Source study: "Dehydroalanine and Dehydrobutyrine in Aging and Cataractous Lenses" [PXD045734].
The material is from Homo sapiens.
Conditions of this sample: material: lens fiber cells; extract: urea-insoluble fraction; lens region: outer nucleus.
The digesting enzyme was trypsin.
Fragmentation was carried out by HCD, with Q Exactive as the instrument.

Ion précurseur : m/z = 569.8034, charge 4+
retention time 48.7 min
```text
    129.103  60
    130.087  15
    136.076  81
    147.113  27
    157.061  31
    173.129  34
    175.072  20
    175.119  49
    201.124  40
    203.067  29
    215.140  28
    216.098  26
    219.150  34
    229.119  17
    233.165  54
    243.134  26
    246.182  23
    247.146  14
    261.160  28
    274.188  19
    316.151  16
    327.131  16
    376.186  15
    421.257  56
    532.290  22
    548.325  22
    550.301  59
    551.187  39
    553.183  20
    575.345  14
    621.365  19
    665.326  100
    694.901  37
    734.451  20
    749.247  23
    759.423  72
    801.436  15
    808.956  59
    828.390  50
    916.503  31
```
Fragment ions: 759.423 [y12(2+)], 129.103 [y1-H2O], 808.956 [y13(2+)], 694.901 [y11(2+)], 916.503 [y15(2+)], 203.067 [b2], 147.113 [y1], 548.325 [y4], 175.072 [a2], 316.151 [b3], 130.087 [y1-NH3]
Peptide call: SDLESQVESLREELIC[Carbamidomethyl]LKK (prob. 90%)
Chemical formula: C96H166N26O35S
Calculated monoisotopic mass: 2275.1730 Da
Precursor error: +5.1 ppm
Explained intensity: 29%
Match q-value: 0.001
Protein: Keratin, type I cuticular Ha4 (KRT34, O76011)
Location: 174-192
Taxon: Homo sapiens
Measured neutral mass: 2275.184 Da
Residues the ladder does not order: S1-D2, S5-Q6, S9-I15, C16-K18